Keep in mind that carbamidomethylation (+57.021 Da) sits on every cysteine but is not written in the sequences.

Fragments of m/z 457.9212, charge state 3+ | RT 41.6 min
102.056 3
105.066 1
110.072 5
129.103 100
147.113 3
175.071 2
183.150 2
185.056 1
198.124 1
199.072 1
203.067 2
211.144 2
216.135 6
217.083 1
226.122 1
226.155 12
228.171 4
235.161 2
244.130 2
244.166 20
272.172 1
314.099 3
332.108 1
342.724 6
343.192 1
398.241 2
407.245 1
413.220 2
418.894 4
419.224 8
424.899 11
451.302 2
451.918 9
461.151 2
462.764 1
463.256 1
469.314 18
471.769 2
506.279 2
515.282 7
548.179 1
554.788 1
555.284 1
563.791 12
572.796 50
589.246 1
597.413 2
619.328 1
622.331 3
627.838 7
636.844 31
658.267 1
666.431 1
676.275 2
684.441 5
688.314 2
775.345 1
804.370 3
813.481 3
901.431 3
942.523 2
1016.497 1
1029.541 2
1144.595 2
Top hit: VKDSEESKPKPK
Estimated confidence: 99%
Monoisotopic mass: 1370.7405 Da
Explained intensity: 88%
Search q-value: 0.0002
Species: Saccharomyces cerevisiae
Precursor neutral mass: 1370.742 Da
Residues whose order the peaks leave open: P9-K10
Fragment ions:
| m/z | ion |
|---|---|
| 102.056 | E immonium |
| 129.103 | y1-H2O |
| 147.113 | y1 |
| 175.071 | internal DS-CO |
| 185.056 | internal DS-H2O |
| 198.124 | internal SK-H2O |
| 199.072 | internal SE-H2O |
| 203.067 | internal DS |
| 211.144 | b2-NH3 |
| 216.135 | internal SK |
| 217.083 | internal SE |
| 226.155 | y2-H2O |
| 228.171 | b2 |
| 235.161 | y4++ |
| 244.130 | internal KD |
| 244.166 | y2 |
| 314.099 | internal DSE-H2O |
| 332.108 | internal DSE |
| 342.724 | y6++ |
| 398.241 | y7-H2O++ |
| 407.245 | y7++ |
| 424.899 | y11+++ |
| 451.302 | y4-H2O |
| 451.918 | precursor-H2O+++ |
| 461.151 | internal DSEE |
| 462.764 | y8-H2O++ |
| 463.256 | y8-NH3++ |
| 469.314 | y4 |
| 471.769 | y8++ |
| 506.279 | y9-H2O++ |
| 515.282 | y9++ |
| 563.791 | y10-H2O++ |
| 572.796 | y10++ |
| 597.413 | y5 |
| 627.838 | y11-H2O++ |
| 636.844 | y11++ |
| 666.431 | y6-H2O |
| 684.441 | y6 |
| 688.314 | b6 |
| 775.345 | b7 |
| 813.481 | y7 |
| 942.523 | y8 |
| 1144.595 | y10 |

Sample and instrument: This sample is of Saccharomyces cerevisiae origin. Conditions of this sample: treatment: anti-FLAG pull-down (bait Xrn1-FLAG); extract: SDS-PAGE in-gel tryptic digest. Proteolysis: trypsin. Instrument and fragmentation method: Q Exactive, HCD.